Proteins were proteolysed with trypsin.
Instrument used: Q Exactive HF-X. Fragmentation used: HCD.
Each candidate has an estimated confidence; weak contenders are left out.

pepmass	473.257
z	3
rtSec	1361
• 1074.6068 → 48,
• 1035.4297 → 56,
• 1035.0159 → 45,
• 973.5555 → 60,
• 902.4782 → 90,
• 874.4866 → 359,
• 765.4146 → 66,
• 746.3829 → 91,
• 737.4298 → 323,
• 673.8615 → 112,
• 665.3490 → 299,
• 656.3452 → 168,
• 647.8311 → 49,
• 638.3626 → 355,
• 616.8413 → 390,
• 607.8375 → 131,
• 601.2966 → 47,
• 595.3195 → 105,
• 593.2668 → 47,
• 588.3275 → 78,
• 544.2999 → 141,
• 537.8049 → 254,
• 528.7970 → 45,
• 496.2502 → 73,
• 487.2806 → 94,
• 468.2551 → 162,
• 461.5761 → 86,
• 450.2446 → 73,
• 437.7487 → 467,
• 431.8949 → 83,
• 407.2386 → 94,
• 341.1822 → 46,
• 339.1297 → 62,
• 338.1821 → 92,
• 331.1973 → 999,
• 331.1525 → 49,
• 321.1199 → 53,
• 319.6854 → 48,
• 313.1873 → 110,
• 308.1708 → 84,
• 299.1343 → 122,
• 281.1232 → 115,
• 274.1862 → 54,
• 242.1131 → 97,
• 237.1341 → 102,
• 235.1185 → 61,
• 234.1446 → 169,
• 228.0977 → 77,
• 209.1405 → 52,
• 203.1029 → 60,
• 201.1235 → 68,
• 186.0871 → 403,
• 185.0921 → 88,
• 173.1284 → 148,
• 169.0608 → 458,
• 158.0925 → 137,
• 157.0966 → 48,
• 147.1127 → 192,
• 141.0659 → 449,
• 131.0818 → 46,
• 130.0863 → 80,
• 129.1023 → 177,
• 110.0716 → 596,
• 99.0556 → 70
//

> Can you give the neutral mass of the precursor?
Evaluating 3 × (m/z − 1.00728) gives 1416.749 Da.

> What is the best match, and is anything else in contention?
ANGTTVHVGIHPSK, 0.99

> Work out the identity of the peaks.
147.1127: y1 | 234.1446: y2 | 331.1973: y3 | 468.2551: y4 | 638.3626: y6 | 319.6854: y6^2+ | 737.4298: y7 | 874.4866: y8 | 437.7487: y8^2+ | 973.5555: y9 | 487.2806: y9^2+ | 1074.6068: y10 | 537.8049: y10^2+ | 588.3275: y11^2+ | 616.8413: y12^2+ | 673.8615: y13^2+ | 186.0871: b2 | 129.1023: y1-H2O | 130.0863: y1-NH3 | 313.1873: y3-H2O | 157.0966: y3-H2O^2+ | 450.2446: y4-H2O | 528.7970: y10-H2O^2+ | 607.8375: y12-H2O^2+ | 665.3490: y13-NH3^2+ | 169.0608: b2-NH3 | 158.0925: a2 | 173.1284: int TV-CO | 185.0921: int PS | 201.1235: int TV | 203.1029: int TT | 209.1405: int VH-CO | 235.1185: int HP | 237.1341: int VH | 308.1708: int GIH | 338.1821: int TVH | 407.2386: int HVGI | 110.0716: immonium H

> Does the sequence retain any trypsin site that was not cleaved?
No site was missed.